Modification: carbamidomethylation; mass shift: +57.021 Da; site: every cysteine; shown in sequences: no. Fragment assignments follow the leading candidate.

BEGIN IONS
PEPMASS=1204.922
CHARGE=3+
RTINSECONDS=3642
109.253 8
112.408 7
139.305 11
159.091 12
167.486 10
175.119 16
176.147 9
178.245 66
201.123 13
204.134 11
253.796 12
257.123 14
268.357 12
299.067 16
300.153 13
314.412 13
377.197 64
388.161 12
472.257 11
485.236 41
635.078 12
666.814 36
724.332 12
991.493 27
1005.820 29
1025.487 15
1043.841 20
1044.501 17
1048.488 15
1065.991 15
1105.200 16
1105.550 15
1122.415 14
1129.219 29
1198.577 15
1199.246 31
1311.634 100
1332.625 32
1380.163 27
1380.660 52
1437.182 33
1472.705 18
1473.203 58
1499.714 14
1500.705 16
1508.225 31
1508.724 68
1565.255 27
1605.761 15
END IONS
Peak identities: {"175.119": "y1", "377.197": "y3", "1332.625": "y11", "666.814": "y11(2+)", "724.332": "y12(2+)", "1198.577": "y20(2+)", "1311.634": "y22(2+)", "1380.163": "y23(2+)", "1437.182": "y24(2+)", "1472.705": "y25(2+)", "1508.225": "y26(2+)", "1105.200": "y29(3+)", "300.153": "b3", "485.236": "b5", "991.493": "b10", "1499.714": "y26-NH3(2+)", "201.123": "a2", "1199.246": "p-NH3(3+)", "257.123": "int ANA", "1380.660": "y23(2+) 13C", "1473.203": "y25(2+) 13C", "1508.724": "y26(2+) 13C"}
Leading candidate: DIANAIAANHPEAYLMMLLIDERPEEVTDMAR
Probability correct: 90%
Formula: C155H250N42O51S3 | From protein: Transcription termination factor Rho (rho, A0A2D3LNI0) | Position in protein: 451-482 | Protein's organism: Prevotella intermedia | Order not shown by the fragments: D1-A3, N4-A5, P11-E12, A13-I20, E22-D29, M30-A31

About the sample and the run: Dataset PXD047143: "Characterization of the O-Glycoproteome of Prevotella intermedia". The sample derives from Prevotella intermedia ATCC 25611 = DSM 20706. Protein digestion was performed with trypsin. What were the spectra measured on? Orbitrap Fusion Lumos.